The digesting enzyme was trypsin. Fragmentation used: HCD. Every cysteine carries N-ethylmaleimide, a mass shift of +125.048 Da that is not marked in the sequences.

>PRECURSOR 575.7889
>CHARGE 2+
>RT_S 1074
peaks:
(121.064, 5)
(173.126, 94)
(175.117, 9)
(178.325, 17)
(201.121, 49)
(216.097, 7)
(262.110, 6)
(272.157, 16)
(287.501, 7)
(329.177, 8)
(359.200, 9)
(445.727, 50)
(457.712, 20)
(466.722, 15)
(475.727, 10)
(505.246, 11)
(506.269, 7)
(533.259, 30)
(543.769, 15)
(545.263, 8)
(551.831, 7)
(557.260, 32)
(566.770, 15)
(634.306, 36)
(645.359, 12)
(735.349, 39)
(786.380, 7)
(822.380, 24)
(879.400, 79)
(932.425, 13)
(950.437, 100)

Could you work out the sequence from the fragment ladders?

Precursor (2+) at m/z 575.7889: neutral mass 1149.563 Da.

y series, C-terminal end first, starting from the mass of water plus a proton (19.018):
y1 175.117: +156.099 = R
y3 359.200: +184.083 = a gap that could be P + S
y5 533.259: +174.059 = perhaps S + S
y6 634.306: +101.047 = T
y7 735.349: +101.043 = T
y8 822.380: +87.031 = S
y9 879.400: +57.020 = G
y10 950.437: +71.037 = A
From the last y ion to the intact peptide (MH+): 200.13 = a gap that could be L/I + S, or T + V

The b ladder begins at 1.007 (a proton) and is read from the N-terminus:
b2 201.121: +200.114 = a gap that could be L/I + S, or T + V
b3 272.157: +71.036 = A
b4 329.177: +57.020 = G

The steps fix <gap 200.114>AGSTT<gap 174.059><gap 184.083>R, where a mass stands for residues that they leave open.

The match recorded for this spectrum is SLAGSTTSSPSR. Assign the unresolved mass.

The gap of 200.114 is SL, calculated 200.116.
The gap of 174.059 is SS, calculated 174.064.
The gap of 184.083 is PS, calculated 184.085.
Total: 1149.563 Da calculated, 1149.563 Da from the precursor.

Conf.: 0.99
What each peak is:
173.126  a2
175.117  y1
201.121  b2
272.157  b3
329.177  b4
359.200  y3
466.722  y10-H2O^2
475.727  y10^2
533.259  y5
566.770  precursor-H2O^2
634.306  y6
735.349  y7
822.380  y8
879.400  y9
932.425  y10-H2O
950.437  y10